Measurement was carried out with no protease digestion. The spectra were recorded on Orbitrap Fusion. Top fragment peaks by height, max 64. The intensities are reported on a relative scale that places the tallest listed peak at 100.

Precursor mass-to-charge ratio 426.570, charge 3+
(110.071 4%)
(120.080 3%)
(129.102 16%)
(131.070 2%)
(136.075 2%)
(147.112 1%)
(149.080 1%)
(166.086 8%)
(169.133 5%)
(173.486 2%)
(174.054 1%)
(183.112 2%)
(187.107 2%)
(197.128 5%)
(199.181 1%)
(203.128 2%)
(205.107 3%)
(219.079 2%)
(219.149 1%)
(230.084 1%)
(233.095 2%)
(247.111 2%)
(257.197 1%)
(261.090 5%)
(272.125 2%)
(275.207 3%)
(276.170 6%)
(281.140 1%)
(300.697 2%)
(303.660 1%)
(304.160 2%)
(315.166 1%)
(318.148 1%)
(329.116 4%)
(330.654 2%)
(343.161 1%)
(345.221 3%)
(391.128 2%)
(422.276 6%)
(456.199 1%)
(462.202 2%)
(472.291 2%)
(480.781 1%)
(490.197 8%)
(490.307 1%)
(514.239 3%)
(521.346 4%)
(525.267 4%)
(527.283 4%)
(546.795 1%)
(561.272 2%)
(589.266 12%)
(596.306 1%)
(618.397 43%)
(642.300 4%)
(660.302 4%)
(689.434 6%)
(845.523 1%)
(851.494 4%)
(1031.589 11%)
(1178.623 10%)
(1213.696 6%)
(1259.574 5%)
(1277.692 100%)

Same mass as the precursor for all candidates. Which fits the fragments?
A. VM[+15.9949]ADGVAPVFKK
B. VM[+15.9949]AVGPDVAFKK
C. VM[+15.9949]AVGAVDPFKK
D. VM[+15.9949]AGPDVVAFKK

Chosen: A (VM[+15.9949]ADGVAPVFKK). Ion types: b and y; matched: 16 for A, 8 for B, 8 for C and 8 for D.

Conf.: confident, 99%
Matched peaks: 120.080 (F immonium); 129.102 (y1-H2O+); 147.112 (y1+); 183.112 (b2-CH4SO+); 203.128 (y3-NH3++); 247.111 (b2+); 257.197 (y2-H2O+); 272.125 (internal-DGV); 275.207 (y2+); 318.148 (b3+); 343.161 (internal-ADGV); 345.221 (y6++); 391.128 (internal-M[+15.9949]ADG); 422.276 (y3+); 462.202 (a5+); 472.291 (internal-PVFK); 480.781 (y9++); 490.197 (b5+); 521.346 (y4+); 525.267 (b6-CH4SO+); 561.272 (a6+); 589.266 (b6+); 596.306 (b7-CH4SO+); 618.397 (y5+); 660.302 (b7+); 689.434 (y6+); 845.523 (y8+); 1031.589 (y10+); 1178.623 (y11+); 1277.692 (p+)